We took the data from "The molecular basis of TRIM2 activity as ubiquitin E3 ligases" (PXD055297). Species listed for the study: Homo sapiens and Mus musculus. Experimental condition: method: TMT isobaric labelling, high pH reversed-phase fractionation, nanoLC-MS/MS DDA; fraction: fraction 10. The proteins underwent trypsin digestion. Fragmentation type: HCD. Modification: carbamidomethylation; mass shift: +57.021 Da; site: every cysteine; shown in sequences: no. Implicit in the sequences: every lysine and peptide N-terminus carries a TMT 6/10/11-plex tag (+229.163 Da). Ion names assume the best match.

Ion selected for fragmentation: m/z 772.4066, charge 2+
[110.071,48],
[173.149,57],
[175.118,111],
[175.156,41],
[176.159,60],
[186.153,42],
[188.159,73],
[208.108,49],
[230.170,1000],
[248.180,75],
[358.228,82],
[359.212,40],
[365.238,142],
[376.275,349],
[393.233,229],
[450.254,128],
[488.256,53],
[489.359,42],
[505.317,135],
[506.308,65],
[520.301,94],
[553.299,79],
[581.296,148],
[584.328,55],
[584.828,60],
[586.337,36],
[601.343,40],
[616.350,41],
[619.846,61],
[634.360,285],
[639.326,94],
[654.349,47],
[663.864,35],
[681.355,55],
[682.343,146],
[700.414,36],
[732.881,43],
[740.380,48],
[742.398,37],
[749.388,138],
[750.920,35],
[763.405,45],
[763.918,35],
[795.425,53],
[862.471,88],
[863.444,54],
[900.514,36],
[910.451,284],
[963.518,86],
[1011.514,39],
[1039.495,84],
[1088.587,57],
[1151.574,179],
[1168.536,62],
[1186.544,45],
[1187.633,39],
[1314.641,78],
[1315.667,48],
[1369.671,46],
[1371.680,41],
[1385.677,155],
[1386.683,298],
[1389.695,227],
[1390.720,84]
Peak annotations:
376.275 → y1
505.317 → y2
634.360 → y3
749.388 → y4
862.471 → y5
963.518 → y6
1151.574 → y8
393.233 → b1
450.254 → b2
581.296 → b3
682.343 → b4
795.425 → b5
910.451 → b6
1039.495 → b7
1168.536 → b8
616.350 → y3-H2O
365.238 → a1
553.299 → a3
654.349 → a4
763.405 → precursor-H2O^2
230.170 → tag ion
Proposed sequence: YGMTLDEEK (confidence 99%)
Intensity explained: 57%